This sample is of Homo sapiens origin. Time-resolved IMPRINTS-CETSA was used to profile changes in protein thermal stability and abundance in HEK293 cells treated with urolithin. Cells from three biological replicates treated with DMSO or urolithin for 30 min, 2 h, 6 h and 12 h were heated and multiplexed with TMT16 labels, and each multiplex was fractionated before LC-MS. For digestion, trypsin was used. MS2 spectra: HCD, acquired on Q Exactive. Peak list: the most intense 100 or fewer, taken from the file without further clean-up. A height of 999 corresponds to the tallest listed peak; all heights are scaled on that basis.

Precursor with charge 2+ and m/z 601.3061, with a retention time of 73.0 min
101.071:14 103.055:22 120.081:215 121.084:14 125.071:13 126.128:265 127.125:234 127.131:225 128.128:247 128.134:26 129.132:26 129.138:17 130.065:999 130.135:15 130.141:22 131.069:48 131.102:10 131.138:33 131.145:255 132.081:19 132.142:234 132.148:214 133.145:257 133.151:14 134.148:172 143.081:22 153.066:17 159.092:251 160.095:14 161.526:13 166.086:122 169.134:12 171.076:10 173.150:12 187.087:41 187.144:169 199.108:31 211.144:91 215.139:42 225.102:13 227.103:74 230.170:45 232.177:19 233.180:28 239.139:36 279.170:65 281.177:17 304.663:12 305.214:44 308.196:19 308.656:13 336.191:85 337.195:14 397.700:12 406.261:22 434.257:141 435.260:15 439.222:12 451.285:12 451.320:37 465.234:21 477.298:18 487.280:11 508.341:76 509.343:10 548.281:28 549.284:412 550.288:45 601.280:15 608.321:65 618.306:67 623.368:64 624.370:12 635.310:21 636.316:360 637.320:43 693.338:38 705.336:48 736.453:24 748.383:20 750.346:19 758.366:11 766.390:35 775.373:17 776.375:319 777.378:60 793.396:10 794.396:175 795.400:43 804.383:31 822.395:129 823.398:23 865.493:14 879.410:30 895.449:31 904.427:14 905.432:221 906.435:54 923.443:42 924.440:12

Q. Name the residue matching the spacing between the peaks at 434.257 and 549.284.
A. The residue matching the gap of 115.027 is aspartate (D), residue mass 115.027.

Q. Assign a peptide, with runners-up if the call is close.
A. [TMTpro]-EDSWTLF 0.98

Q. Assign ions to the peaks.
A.
ion	m/z
b2	549.284
b3	636.316
reporter	126.128
reporter	133.145
reporter	131.145
immonium W	159.092
reporter	128.128
reporter	127.125
reporter	132.142
reporter	127.131
b5-H2O	905.432
immonium F	120.081
reporter	132.148
a4	794.396
reporter	134.148
int TL-CO	187.144
b1	434.257
b4	822.395
y1	166.086
b3-H2O	618.306
a3	608.321
y2	279.170
b5-H2O iso1	906.435
b2 iso1	550.288
tag ion	305.214
b3 iso1	637.320
a4 iso1	795.400
int TL	215.139
b5	923.443
reporter	131.138
a5	895.449
b4-H2O	804.383
y4-H2O	548.281
reporter	128.134
reporter	129.132
b4 iso1	823.398
a1	406.261
reporter	130.141
y6-H2O	750.346
reporter	129.138
reporter	130.135
b1 iso1	435.260
immonium F iso1	121.084
reporter	133.151
immonium W iso1	160.095
b5 iso1	924.440

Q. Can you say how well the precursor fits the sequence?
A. Error -0.9 ppm vs. calculated m/z 601.3066.

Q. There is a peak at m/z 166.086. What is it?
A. You are looking at y1 at m/z 166.086, which corresponds to the last residue (F), charge 1+.